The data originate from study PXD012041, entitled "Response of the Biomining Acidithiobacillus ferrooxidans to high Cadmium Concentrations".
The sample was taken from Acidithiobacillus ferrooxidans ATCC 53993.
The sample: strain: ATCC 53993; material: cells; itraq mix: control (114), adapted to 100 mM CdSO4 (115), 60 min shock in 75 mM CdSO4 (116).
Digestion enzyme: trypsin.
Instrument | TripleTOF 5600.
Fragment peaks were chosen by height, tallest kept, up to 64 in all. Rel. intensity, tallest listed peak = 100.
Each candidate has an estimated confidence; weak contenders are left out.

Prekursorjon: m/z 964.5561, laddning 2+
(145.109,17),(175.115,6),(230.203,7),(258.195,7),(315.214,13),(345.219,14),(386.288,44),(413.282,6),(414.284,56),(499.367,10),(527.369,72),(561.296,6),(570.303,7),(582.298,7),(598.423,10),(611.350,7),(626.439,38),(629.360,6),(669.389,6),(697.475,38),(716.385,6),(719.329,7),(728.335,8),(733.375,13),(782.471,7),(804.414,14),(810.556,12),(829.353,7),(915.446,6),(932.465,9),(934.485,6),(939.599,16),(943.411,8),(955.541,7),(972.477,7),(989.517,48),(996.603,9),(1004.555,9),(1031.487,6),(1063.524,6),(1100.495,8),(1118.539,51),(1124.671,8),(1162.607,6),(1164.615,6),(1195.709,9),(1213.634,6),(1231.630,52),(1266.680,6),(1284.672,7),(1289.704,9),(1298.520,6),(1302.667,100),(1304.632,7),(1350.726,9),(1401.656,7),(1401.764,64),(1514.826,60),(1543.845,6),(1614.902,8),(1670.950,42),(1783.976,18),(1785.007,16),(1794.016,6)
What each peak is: 345.219 is y3 +LGR, 561.296 is y5 +SE, 733.375 is y7 +AT, 804.414 is y8 +A, 932.465 is y9 +Q, 989.517 is y10 +G, 1118.539 is y11 +E, 1231.630 is y12 +L, 1302.667 is y13 +A, 1514.826 is y15 +LV, 258.195 is b1 +[iTRAQ4plex]-I, 315.214 is b2 +G, 414.284 is b3 +V, 527.369 is b4 +L, 626.439 is b5 +V, 697.475 is b6 +A, 810.556 is b7 +L, 939.599 is b8 +E, 996.603 is b9 +G, 1124.671 is b10 +Q, 1195.709 is b11 +A, 915.446 is y9-NH3, 972.477 is y10-NH3, 1213.634 is y12-H2O, 1284.672 is y13-H2O, 230.203 is a1, 386.288 is a3, 955.541 is precursor-H2O++, 145.109 is intact tag
Sequence: [iTRAQ4plex]-IGVLVALEGQAATSELGR (99%)
Formula: C81[13C]3H146N23[15N]O27
Calculated monoisotopic mass: 1927.0860 Da
Error: +6.0 ppm
Explained intensity: 67%
Cleavages seen: 13 of 17
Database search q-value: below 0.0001
Order not shown by the fragments: A12-T13, S14-E15, L16-R18